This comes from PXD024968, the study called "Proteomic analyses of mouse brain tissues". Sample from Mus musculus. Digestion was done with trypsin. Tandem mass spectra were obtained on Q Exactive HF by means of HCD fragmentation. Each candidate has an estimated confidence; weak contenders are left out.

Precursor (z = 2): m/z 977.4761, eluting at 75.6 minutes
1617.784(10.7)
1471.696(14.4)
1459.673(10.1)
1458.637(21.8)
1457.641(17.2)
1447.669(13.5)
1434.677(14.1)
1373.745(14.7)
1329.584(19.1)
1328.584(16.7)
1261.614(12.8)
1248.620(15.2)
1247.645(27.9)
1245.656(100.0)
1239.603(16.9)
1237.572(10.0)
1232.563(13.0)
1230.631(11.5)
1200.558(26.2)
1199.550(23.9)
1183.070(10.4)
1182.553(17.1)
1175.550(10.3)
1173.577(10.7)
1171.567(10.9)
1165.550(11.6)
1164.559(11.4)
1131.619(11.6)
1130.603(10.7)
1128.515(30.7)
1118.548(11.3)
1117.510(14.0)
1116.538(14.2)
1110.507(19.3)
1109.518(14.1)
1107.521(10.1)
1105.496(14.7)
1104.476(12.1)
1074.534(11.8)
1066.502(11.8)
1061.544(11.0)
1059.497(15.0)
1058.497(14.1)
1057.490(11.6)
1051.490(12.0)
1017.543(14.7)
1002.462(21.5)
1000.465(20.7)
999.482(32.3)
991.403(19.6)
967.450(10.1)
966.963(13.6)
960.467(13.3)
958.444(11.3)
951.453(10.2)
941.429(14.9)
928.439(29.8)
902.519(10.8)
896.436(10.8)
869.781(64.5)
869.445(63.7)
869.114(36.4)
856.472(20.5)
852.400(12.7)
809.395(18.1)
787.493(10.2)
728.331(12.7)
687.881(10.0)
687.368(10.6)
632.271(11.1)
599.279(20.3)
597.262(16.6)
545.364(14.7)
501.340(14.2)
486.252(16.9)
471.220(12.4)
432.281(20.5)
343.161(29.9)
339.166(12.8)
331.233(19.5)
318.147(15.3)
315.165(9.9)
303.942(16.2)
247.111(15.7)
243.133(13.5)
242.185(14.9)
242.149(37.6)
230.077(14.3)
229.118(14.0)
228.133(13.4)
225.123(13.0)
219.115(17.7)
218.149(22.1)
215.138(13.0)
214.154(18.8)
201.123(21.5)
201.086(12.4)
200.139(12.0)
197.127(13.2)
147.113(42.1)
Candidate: LQAALEEAEASLEHEEGK, probability 50% / IQAALEEAEASLEHEEGK, probability 50%
Leucine and isoleucine cannot be told apart here.
Labelled peaks for the first candidate: 147.11 [y(1)], 599.28 [y(5)], 728.33 [y(6)], 928.44 [y(8)], 999.48 [y(9)], 1128.52 [y(10)], 1199.55 [y(11)], 1328.58 [y(12)], 1457.64 [y(13)], 242.15 [b(2)], 315.17 [y(3)-H2O], 1110.51 [y(10)-H2O], 225.12 [b(2)-NH3], 809.40 [b(8)-NH3], 214.15 [a(2)], 1200.56 [y(11) M+1], 1329.58 [y(12) M+1], 1458.64 [y(13) M+1]